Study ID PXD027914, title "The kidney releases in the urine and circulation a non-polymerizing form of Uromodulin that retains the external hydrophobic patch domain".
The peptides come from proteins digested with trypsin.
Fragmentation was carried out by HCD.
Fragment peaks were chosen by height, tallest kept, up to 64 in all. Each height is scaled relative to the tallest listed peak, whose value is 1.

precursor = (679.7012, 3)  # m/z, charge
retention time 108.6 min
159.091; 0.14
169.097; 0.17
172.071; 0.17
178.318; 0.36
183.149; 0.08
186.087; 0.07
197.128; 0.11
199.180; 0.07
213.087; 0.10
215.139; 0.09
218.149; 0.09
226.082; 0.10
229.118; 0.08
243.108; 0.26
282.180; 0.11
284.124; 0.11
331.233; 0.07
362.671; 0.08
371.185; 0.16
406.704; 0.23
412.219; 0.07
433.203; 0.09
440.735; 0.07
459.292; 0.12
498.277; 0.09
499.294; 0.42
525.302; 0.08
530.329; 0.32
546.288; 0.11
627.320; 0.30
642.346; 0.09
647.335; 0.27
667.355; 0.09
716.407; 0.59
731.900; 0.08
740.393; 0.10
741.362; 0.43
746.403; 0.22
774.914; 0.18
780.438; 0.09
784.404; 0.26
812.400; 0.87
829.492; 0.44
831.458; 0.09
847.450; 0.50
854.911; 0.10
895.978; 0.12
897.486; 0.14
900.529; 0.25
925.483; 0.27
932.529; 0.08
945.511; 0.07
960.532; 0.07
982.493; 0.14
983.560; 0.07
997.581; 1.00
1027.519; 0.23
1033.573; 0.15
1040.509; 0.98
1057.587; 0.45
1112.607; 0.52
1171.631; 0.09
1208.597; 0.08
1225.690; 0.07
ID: VRGNAENALDPALWAQLAK (secure, 99%)
Mods: none | Monoisotopic mass: 2036.0803 Da | Mass error: +0.7 ppm | Share of listed intensity explained: 67% | Backbone bonds with an ion: 13 of 18 | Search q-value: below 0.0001 | Residues the ladder does not order: V1-A5, A18-K19
Fragment matches:
  159.091 imm(W)
  169.097 internal PA
  172.071 internal GN
  186.087 internal NA
  213.087 internal DP
  218.149 y2
  229.118 internal LD
  243.108 internal GNA
  282.180 internal PAL
  284.124 internal DPA
  331.233 y3
  362.671 b7-17^2
  371.185 b7^2
  406.704 b8^2
  459.292 y4
  498.277 b5
  499.294 y9^2
  530.329 y5
  627.320 b6
  667.355 internal PALWAQ
  716.407 y6
  741.362 b7
  784.404 a8
  812.400 b8
  829.492 y7
  897.486 a9
  900.529 y8
  925.483 b9
  997.581 y9
  1040.509 b10
  1112.607 y10
  1208.597 b12
  1225.690 y11